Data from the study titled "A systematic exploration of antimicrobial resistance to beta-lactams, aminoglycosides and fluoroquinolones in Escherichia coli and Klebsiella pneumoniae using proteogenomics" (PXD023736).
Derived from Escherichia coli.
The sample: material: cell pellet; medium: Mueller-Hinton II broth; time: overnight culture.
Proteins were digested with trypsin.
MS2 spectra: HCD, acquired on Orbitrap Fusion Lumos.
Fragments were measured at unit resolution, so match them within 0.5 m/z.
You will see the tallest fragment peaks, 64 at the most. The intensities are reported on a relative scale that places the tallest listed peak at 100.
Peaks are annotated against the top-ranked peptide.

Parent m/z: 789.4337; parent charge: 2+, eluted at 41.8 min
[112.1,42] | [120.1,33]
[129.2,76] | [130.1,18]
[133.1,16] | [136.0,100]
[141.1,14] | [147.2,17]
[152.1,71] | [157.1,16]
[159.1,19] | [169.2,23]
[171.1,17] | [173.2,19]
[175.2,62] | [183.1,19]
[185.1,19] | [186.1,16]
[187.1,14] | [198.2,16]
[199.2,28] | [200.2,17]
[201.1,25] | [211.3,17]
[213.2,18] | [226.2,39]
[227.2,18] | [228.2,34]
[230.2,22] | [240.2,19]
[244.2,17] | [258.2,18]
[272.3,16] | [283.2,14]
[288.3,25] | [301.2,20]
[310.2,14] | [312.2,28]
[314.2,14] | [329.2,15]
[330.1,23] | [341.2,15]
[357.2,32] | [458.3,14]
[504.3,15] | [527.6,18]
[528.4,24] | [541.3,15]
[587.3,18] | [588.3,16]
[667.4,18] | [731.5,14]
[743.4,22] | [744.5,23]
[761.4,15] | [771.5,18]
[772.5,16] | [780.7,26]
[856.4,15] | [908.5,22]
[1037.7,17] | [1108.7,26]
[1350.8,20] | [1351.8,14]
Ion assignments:
y1 +R: 175.2
y2 +L: 288.3
y4 +SE: 504.3
y5 +Y: 667.4
y7 +KL: 908.5
y8 +E: 1037.7
y9 +A: 1108.7
y11 +EL: 1350.8
b2 +VQ: 228.2
b3 +E: 357.2
b5 +LA: 541.3
y1-H2O: 157.1
a3: 329.2
p-H2O 2+: 780.7
immonium Y: 136.0
y11 iso1: 1351.8
Call: VQELAEKLYSELR (prob. 99%)
Modified residues: none; Elemental formula: C70H116N18O23; Theoretical neutral mass: 1576.8461 Da; Precursor error: +4.3 ppm; Bond coverage: 9 of 12; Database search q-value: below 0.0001; Source protein: Proline--tRNA ligase (proS, Q8X8W2); Protein positions: 489-501; Protein's organism: Escherichia coli